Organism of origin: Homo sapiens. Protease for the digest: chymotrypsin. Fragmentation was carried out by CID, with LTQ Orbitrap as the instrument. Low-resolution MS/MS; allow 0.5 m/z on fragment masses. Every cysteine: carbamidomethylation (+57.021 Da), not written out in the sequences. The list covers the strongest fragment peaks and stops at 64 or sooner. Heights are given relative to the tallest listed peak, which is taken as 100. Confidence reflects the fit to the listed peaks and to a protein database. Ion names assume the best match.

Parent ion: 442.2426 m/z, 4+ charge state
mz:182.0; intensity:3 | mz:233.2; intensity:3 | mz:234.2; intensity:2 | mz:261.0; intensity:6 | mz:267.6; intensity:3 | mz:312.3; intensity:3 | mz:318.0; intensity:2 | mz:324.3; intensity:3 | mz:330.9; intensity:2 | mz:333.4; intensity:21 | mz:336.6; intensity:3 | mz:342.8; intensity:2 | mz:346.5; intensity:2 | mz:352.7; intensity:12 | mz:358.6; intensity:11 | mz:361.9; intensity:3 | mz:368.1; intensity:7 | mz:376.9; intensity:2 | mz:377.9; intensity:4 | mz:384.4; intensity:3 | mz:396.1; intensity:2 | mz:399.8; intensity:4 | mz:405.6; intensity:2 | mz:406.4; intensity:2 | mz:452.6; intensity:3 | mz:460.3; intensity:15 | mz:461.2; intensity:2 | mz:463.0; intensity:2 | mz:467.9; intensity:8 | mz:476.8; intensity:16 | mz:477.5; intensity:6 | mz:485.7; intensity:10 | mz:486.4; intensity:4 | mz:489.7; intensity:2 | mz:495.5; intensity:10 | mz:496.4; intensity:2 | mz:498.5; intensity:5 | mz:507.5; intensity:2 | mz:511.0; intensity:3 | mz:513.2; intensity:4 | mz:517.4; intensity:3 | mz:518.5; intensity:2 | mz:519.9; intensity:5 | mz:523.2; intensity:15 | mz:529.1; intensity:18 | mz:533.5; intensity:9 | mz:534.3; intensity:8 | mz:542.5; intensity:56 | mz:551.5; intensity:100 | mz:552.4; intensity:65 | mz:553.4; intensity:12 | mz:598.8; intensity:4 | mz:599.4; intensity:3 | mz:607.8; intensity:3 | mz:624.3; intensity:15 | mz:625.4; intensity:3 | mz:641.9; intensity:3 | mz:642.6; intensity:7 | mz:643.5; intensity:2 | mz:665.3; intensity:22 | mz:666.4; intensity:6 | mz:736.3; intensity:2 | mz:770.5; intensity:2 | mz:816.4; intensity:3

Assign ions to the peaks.
182.0 (y1+); 665.3 (y5+); 333.4 (y5++); 513.2 (b4+); 770.5 (b6+); 485.7 (b8++); 551.5 (b9++); 529.1 (b13+++); 624.3 (b5-H2O+); 476.8 (b8-H2O++); 542.5 (b9-H2O++); 666.4 (y5+ 13C)

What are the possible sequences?
ERNIEKISMLEKIY
Est. probability: 99%

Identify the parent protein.
Prothrombin (F2, P00734), residues 435 to 448.

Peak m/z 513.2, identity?
The peak at m/z 513.2 is the ion b4+, which here means the first 4 residues (ERNI), charge 1+.